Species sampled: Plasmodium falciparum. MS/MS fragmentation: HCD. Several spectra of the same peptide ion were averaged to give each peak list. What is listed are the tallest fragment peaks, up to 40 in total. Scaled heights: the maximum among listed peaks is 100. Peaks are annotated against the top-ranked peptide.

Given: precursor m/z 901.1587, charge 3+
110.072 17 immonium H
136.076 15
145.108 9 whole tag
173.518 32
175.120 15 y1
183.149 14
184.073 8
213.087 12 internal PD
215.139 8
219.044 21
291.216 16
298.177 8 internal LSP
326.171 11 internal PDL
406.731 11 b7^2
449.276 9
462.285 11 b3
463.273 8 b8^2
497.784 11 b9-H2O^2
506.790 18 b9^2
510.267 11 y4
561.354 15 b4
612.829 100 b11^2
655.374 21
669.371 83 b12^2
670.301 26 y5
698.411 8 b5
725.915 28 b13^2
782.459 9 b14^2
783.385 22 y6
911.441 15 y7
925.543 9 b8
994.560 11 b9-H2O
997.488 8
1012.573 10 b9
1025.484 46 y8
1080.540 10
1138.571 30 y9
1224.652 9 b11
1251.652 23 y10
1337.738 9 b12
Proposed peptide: (itraq4)-FLGVHGGLSPDLILLNQIC(cam)SFTR - firm
PTMs: an iTRAQ 4-plex tag on the N-terminus and carbamidomethylation on C19
Formula: C120[13C]3H197N32[15N]O33S
Bond coverage: 16 of 22
Order not shown by the fragments: F1-G3, P10-D11, S20-T22